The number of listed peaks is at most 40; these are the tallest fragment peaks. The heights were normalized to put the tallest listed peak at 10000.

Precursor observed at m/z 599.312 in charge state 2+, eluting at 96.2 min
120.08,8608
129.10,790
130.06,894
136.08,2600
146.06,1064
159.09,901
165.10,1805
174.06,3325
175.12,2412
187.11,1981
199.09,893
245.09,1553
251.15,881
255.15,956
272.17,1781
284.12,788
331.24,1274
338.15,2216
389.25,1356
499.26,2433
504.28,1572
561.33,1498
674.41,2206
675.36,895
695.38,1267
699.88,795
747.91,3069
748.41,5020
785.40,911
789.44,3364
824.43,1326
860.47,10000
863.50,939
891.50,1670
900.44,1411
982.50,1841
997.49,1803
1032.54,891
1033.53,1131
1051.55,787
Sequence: FW[+3.9949]ADLTEALK 90%
Mods: oxidation to kynurenine on W2
Elemental formula: C56H84N12O17
Monoisotopic mass: 1196.6077 Da
Matched intensity: 41%
Cleavages seen: 5 of 9
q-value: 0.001
From protein: Probable methyltransferase/methylase (Rv0567, O53764)
Protein positions: 110-119
Measured neutral mass: 1196.609 Da
Order not fixed by the main ion series: F1-W2, T6-E7, A8-K10
Ions assigned: 120.08 = immonium F | 129.10 = y1-H2O | 159.09 = immonium W | 331.24 = y3 | 338.15 = b2 | 561.33 = y5 | 674.41 = y6 | 789.44 = y7 | 860.47 = y8 | 1032.54 = y9-H2O | 1033.53 = y9-NH3

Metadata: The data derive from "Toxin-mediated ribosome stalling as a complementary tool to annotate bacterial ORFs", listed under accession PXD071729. Sample species: Mycobacterium tuberculosis H37Rv. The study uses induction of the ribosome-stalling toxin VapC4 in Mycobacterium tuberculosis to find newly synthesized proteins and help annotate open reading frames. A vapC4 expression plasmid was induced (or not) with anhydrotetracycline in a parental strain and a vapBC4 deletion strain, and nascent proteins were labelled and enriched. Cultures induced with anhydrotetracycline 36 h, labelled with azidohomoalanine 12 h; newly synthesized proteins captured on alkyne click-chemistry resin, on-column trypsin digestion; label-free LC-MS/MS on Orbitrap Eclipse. Cleavage enzyme: trypsin. Acquisition was done on Orbitrap Eclipse.